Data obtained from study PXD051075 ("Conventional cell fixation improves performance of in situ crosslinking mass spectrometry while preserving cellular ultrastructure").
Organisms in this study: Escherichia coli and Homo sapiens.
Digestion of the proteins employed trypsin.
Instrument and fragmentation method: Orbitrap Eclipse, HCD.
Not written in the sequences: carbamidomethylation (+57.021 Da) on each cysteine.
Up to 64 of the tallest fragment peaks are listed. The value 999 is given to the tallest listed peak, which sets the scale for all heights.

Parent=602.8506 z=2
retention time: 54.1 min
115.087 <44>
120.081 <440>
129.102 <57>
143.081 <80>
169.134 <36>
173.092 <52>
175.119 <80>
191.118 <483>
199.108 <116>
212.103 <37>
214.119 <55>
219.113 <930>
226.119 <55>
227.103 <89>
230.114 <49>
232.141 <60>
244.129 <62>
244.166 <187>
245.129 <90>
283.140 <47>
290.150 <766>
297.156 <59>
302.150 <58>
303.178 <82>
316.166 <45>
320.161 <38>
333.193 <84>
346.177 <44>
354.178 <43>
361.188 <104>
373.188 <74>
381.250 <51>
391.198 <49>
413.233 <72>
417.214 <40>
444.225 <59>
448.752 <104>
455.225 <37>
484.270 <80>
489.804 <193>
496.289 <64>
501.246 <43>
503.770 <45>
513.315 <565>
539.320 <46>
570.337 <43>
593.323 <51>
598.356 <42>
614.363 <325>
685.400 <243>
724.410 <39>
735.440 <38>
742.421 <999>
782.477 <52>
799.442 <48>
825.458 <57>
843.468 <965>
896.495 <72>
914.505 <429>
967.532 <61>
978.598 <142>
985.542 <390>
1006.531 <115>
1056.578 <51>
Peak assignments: 129.102 (y1-18); 199.108 (a2); 227.103 (b2); 244.166 (y2); 489.804 (y9^2+); 598.356 (y6); 782.477 (y7); 978.598 (y9)
Leading candidate: PEPVK[Propionyl]SAPVPK [weak, 40%]
Neutral mass: 1203.687 Da